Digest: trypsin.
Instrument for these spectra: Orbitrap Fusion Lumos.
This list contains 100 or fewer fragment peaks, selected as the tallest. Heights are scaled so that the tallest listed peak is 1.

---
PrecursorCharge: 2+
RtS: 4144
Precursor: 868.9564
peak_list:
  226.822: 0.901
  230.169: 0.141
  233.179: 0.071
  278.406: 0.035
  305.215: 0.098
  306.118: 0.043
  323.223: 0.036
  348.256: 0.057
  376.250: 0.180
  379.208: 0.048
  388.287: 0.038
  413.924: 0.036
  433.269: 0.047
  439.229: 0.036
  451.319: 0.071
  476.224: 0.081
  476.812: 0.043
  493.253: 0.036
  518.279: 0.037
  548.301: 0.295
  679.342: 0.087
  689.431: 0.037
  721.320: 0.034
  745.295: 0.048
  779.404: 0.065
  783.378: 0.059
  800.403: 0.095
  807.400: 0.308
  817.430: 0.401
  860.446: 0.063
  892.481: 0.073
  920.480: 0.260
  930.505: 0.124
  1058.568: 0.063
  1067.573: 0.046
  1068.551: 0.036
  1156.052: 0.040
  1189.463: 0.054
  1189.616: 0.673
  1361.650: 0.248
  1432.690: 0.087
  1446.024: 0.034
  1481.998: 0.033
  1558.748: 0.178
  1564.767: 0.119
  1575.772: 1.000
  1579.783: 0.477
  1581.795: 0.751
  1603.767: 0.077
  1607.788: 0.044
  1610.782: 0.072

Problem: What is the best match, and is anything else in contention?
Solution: (tmtpro)-AGDMQLPQVNGFR
Probability correct: 0.99
Lower-ranked matches: -

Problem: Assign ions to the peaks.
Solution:
  305.22 tag ion
  348.26 a1
  376.25 b1
  379.21 y3
  433.27 b2
  439.23 int. PQVN
  476.22 y4-NH3
  493.25 y4
  548.30 b3
  679.34 b4
  779.40 a5
  800.40 y7-NH3
  807.40 b5
  817.43 y7
  860.45 p-NH3++
  892.48 a6
  920.48 b6
  930.51 y8
  1058.57 y9
  1189.62 y10
  1361.65 y12

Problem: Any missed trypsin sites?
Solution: Count: 0.

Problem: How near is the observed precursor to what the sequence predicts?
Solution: From the calculated m/z, 868.9573, an error of -1.0 ppm follows.

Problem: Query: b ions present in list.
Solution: b1, b2, b3, b4, b5 and b6.

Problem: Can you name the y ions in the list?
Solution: y3, y4, y7, y8, y9, y10 and y12.